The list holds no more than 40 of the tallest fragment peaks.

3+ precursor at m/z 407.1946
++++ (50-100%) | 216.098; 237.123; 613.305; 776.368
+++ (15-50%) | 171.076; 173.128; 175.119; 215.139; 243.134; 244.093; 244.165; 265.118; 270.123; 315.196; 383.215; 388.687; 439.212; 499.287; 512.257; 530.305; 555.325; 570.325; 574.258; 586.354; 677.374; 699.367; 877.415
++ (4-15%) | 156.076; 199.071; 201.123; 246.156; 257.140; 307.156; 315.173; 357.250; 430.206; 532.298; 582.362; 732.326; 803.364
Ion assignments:
173.128: int. VT-CO
175.119: y1
201.123: int. VT
216.098: a2
237.123: int. TY-CO
244.093: b2
246.156: y2
265.118: int. TY
307.156: y5++
383.215: y3
388.687: y6++
430.206: y7-H2O++
439.212: y7++
512.257: y4
613.305: y5
776.368: y6
877.415: y7
Rank 1: (cam)-DAVTYTEHAR, 60% / D(cam)AVTYTEHAR, 10% / none of these, 30%
Precursor neutral mass: 1218.562 Da

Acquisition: The sample was sourced from Nicotiana benthamiana. Sample conditions: material: leaf; treatment: AZD-8055 (TOR inhibitor); dose: 10 µM. Digest: trypsin. The instrument in this experiment was Q Exactive; ions were fragmented by HCD.